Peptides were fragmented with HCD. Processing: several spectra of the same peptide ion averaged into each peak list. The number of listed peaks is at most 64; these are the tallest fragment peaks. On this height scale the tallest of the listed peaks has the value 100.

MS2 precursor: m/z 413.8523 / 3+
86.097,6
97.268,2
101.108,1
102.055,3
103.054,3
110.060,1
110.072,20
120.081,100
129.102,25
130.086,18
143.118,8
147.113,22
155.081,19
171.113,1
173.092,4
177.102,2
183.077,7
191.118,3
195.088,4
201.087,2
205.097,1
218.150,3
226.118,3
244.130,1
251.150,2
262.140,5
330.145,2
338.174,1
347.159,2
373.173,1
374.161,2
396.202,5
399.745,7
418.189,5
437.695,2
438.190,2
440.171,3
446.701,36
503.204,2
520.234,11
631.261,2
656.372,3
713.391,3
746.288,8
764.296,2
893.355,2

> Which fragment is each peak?
* 147.113 = y(1) +K
* 262.140 = y(2) +D
* 338.174 = y(5)++ +REQ
* 418.189 = y(6)++ +C(+57.02)
* 446.701 = y(7)++ +G
* 520.234 = y(8)++ +F
* 347.159 = y(8)+++
* 201.087 = b(2) +EA
* 129.102 = y(1)-H2O
* 130.086 = y(1)-NH3
* 244.130 = y(2)-H2O
* 373.173 = y(3)-NH3
* 437.695 = y(7)-H2O++
* 438.190 = y(7)-NH3++
* 183.077 = b(2)-H2O
* 330.145 = b(3)-H2O
* 102.055 = a(1)
* 173.092 = a(2)
* 177.102 = int FG-CO
* 205.097 = int FG
* 374.161 = int GC(+57.02)R
* 503.204 = int GC(+57.02)RE
* 101.108 = imm. K
* 120.081 = imm. F

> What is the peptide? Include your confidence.
EAFGC(+57.02)REQDK (99%)